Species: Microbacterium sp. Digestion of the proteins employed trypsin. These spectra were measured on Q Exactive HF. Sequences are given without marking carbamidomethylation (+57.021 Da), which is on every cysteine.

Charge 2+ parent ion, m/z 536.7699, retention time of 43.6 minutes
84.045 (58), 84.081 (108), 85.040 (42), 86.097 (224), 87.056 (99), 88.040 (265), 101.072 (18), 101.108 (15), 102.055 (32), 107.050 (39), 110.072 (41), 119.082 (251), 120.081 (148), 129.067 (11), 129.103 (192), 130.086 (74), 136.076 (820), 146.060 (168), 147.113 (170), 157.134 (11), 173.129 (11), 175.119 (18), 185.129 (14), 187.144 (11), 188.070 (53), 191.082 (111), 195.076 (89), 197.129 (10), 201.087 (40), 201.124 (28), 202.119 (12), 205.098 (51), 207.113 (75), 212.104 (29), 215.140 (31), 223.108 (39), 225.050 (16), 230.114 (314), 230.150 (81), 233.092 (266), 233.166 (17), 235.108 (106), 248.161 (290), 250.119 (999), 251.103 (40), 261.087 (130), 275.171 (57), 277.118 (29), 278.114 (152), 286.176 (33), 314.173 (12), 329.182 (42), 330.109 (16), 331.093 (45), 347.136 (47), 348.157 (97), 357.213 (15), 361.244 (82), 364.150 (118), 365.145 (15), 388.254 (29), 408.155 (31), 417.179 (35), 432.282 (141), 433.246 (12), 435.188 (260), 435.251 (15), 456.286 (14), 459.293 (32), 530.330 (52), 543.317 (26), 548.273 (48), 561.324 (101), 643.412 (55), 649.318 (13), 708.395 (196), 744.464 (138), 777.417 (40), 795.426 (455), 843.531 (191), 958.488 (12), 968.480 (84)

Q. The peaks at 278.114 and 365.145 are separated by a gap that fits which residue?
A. Measured gap 87.031 versus residue mass 87.032: a match to serine (S).

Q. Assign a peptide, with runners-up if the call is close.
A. NYSFEAITK
P(correct): 99%
Alternative assignments: none

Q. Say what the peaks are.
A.
- 250.119: a2
- 136.076: Y immonium
- 795.426: y7
- 248.161: y2
- 233.092: int YS-H2O
- 435.188: int SFEA
- 86.097: L/I immonium
- 708.395: y6
- 129.103: y1-H2O
- 147.113: y1
- 278.114: b2
- 120.081: F immonium
- 432.282: y4
- 261.087: b2-NH3
- 364.150: int SFE
- 84.081: K-NH3 immonium
- 235.108: int SF
- 561.324: y5
- 87.056: a1
- 348.157: int FEA
- 361.244: y3
- 230.150: y2-H2O
- 207.113: int SF-CO
- 130.086: y1-NH3
- 84.045: E-H2O immonium
- 347.136: b3-H2O
- 777.417: y7-H2O
- 251.103: int YS
- 201.087: int EA
- 223.108: int YS-CO
- 286.176: int AIT
- 102.055: E immonium
- 215.140: int IT
- 277.118: int FE
- 543.317: y5-H2O
- 365.145: b3
- 101.108: K immonium
- 185.129: int AI
- 958.488: y8
- 314.173: int EAI
- 157.134: int AI-CO
- 187.144: int IT-CO
- 197.129: int IT-H2O
Likely also present: TQVTLAALGAK (2+), giving b2 230.114, y3 275.171, b3 329.182, y4 388.254, y5 459.293, y6 530.330, y7 643.412, y8 744.464, y9 843.531